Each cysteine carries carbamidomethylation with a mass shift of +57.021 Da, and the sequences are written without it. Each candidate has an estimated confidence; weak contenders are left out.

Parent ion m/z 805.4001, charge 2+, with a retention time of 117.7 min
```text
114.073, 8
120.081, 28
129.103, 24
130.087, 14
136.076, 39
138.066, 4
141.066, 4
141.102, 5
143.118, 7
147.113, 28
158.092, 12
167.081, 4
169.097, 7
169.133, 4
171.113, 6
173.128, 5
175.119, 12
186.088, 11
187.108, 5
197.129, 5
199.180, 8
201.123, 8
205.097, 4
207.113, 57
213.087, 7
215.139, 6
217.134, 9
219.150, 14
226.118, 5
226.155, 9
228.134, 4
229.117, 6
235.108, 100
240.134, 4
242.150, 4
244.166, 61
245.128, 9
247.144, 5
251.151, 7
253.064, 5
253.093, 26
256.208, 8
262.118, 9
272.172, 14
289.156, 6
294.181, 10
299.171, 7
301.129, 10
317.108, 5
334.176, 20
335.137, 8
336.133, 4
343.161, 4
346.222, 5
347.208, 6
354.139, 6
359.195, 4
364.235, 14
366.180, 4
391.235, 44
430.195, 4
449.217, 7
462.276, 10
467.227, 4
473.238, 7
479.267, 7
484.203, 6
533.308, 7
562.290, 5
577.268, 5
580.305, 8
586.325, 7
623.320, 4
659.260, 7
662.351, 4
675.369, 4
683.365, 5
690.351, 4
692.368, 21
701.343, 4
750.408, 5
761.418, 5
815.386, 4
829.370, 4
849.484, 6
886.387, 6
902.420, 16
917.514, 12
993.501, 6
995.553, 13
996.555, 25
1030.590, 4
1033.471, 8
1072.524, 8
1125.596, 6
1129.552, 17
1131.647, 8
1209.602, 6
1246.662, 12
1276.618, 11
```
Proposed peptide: AYVFGGLSNDLNDPK [99%]
PTMs: none; Elemental formula: C72H108N18O24; Monoisotopic mass: 1608.7784 Da; Error: +4.5 ppm; Matched intensity: 46%; Protein's organism: Caenorhabditis elegans; Measured neutral mass: 1608.786 Da; Residues whose order the peaks leave open: A1-Y2, G6-L7
Assignments: Imm-F = 120.081, y1-H2O = 129.103, y1-NH3 = 130.087, Imm-Y = 136.076, y1 = 147.113, a2 = 207.113, y2-H2O = 226.155, internal GGL = 228.134, b2 = 235.108, y2 = 244.166, internal FGG = 262.118, internal SND = 317.108, b3 = 334.176, internal NDL = 343.161, y3 = 359.195, internal LSND = 430.195, internal YVFG = 467.227, y4 = 473.238, b6-H2O = 577.268, y5 = 586.325, b7-H2O = 690.351, y6 = 701.343, y7 = 815.386, y8 = 902.420, y10 = 1072.524, y11 = 1129.552, y12 = 1276.618
Another precursor seems to contribute: LLHDTIGVVEAAPFK (2+, m/z 805.45): y2 = 294.181, b3 = 364.235, y3 = 391.235, y5 = 533.308, b5 = 580.305, y6 = 662.351, y7 = 761.418, b8 = 849.484, y9 = 917.514, y10 = 1030.590, y11 = 1131.647, y12 = 1246.662

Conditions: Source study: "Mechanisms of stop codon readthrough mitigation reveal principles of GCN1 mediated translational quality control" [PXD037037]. Species in the dataset: Caenorhabditis elegans and Homo sapiens. Proteins were proteolysed with trypsin. Setup: Q Exactive HF, HCD.